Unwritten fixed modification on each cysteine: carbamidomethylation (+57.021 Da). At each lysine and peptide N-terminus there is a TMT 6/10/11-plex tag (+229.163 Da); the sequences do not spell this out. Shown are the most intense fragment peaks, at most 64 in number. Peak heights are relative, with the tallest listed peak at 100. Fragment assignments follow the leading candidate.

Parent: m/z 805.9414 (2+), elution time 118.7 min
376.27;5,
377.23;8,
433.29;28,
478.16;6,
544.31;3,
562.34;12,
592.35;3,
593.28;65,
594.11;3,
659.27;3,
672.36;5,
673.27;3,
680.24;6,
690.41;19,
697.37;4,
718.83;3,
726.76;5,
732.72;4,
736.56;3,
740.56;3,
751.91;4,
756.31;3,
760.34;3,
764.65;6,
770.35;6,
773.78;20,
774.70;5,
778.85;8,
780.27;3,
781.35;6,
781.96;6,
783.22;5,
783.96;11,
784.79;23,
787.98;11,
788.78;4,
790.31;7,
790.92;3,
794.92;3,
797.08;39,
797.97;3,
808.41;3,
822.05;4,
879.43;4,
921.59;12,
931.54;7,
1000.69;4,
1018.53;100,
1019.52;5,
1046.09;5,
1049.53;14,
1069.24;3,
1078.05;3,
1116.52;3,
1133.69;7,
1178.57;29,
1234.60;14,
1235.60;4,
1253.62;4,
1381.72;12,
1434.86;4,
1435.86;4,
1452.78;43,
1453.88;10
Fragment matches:
1018.53,y7
593.28,b3
797.08,precursor-H2O²⁺
1178.57,b8
433.29,y2
690.41,y4
1234.60,y9
1049.53,b7
562.34,y3
921.59,b6
377.23,b1
931.54,y6
1133.69,y8
790.31,b5-H2O
680.24,b4
478.16,b2
1019.52,y7 13C
376.27,y1
672.36,y4-H2O
1235.60,b9
544.31,y3-H2O
594.11,b3 13C
1116.52,y8-NH3
808.41,b5
Call: FTDSQLQEGK
Conf.: 99%
Lower-ranked matches: -
Theoretical neutral mass: 1609.8717 Da; Share of listed intensity explained: 61%; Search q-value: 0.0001; Protein's organism: Rattus norvegicus; Order not fixed by the main ion series: none

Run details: The sample originates from Rattus norvegicus. Experimental condition: strain: Han Wistar (RjHan:WI); time: 12 weeks on diet; diet: CDAA and CSAA animals mixed in one TMT plex. The protease here was trypsin. Note that the data were acquired on Orbitrap Fusion Lumos with CID fragmentation. Expect fragment mass errors of up to 0.5 m/z.